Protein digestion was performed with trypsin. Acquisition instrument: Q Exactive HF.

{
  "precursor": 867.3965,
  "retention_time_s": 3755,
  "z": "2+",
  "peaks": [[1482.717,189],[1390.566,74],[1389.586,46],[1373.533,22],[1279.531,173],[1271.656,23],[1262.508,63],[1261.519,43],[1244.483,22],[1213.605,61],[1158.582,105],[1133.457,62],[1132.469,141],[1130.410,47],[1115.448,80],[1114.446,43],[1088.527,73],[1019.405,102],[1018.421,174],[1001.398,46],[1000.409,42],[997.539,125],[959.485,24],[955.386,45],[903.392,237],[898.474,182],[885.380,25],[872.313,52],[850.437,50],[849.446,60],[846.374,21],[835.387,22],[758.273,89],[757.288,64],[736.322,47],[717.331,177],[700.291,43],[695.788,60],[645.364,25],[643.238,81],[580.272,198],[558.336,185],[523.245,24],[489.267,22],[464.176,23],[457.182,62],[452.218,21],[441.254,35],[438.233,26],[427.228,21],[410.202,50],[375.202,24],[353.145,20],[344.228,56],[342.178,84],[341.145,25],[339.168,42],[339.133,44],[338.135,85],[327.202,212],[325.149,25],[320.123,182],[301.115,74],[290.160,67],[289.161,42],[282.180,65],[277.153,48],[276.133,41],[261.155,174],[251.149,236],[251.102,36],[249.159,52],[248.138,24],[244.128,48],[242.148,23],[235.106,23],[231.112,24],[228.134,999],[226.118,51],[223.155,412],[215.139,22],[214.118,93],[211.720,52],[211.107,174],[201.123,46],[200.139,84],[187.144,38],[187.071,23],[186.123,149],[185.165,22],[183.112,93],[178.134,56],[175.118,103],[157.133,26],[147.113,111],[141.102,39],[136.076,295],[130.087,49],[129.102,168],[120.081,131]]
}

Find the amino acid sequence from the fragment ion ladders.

At charge 2+, a precursor m/z of 867.3965 gives a neutral mass of 1732.778 Da.

y series from the C-terminal end, starting value H2O + H+ (19.018):
y1 147.113: +128.095 = K
y2 261.155: +114.042 = N
y4 523.245: +262.090 = a gap that may be D + F, or M + M (this step gives no order)
y5 580.272: +57.027 = G
y6 717.331: +137.059 = H
y7 846.374: +129.043 = E
y8 903.392: +57.018 = G
y9 1018.421: +115.029 = a gap consistent with D
y10 1132.469: +114.048 = N
y11 1279.531: +147.062 = F
Step from the final y ion to the whole peptide (MH+): 454.25 = an unresolved gap

Beginning at a proton (1.007), read the b ions from the N-terminus:
b2 228.134: +227.127 = a gap that may be A + R, or L/I + N, or Q + V (this step gives no order)
b3 327.202: +99.068 = V

Between the cleavages of b 327.202 and y 1279.531, by the precursor mass: 128.06 = Q

What the steps support is <gap 227.127>VQFN<gap 115.029>GEHG<gap 262.090>NK; they leave the rest open.

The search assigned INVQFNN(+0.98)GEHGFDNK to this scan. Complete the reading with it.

227.127: IN, 227.127 by calculation
115.029: N(+0.98), 115.027 by calculation
262.090: FD, 262.095 by calculation
Its calculated mass is 1732.781 Da, and the precursor gives 1732.778.

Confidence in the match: 99%
Peak annotations: immonium F 120.08, y1-H2O 129.10, y1-NH3 130.09, y1 147.11, int. NV-CO 186.12, int. GE 187.07, a2 200.14, b2-NH3 211.11, int. NV 214.12, b2 228.13, y2-NH3 244.13, int. QF-CO 248.14, y2 261.16, int. QF 276.13, int. GFD 320.12, b3 327.20, int. NVQ 342.18, int. VQF 375.20, b4-NH3 438.23, int. HGFD 457.18, y4 523.25, y5 580.27, y12-NH3 2+ 695.79, y6 717.33, y7 846.37, y8-H2O 885.38, y8 903.39, y9-H2O 1000.41, y9-NH3 1001.40, y9 1018.42, y10-H2O 1114.45, y10 1132.47, y11-H2O 1261.52, y11-NH3 1262.51, y11 1279.53, y12-H2O 1389.59, y12-NH3 1390.57